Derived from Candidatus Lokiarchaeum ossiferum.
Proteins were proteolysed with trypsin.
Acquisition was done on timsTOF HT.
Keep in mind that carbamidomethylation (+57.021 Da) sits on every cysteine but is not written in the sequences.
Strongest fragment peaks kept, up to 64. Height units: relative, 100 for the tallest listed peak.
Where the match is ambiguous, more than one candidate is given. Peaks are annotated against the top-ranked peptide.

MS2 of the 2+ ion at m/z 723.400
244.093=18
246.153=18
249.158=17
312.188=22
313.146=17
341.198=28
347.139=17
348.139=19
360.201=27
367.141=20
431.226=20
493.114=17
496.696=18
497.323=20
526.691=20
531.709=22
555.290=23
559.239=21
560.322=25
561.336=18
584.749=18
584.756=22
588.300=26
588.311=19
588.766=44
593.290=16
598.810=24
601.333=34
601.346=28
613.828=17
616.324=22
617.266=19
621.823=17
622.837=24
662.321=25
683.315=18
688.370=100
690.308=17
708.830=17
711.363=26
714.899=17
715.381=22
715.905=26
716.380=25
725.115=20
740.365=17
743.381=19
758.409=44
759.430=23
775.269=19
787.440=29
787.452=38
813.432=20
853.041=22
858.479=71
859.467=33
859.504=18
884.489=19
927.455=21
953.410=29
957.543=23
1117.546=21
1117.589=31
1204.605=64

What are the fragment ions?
{"246.153": "y2", "360.201": "y3", "601.346": "y6", "688.370": "y7", "787.440": "y8", "858.479": "y9", "957.543": "y10", "1117.589": "y11", "1204.605": "y12", "588.311": "b5", "758.409": "b7", "312.188": "b3-NH3", "560.322": "a5", "714.899": "prec-NH3^2", "347.139": "SCV internal"}

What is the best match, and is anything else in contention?
KLSCVAVSGLANAR 99%

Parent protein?
NAD(P)H-quinone oxidoreductase subunit I, chloroplastic (NEF87_001209, A0ABY6HR14), residues 467 to 480.

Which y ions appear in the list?
y2, y3, y6, y7, y8, y9, y10, y11 and y12.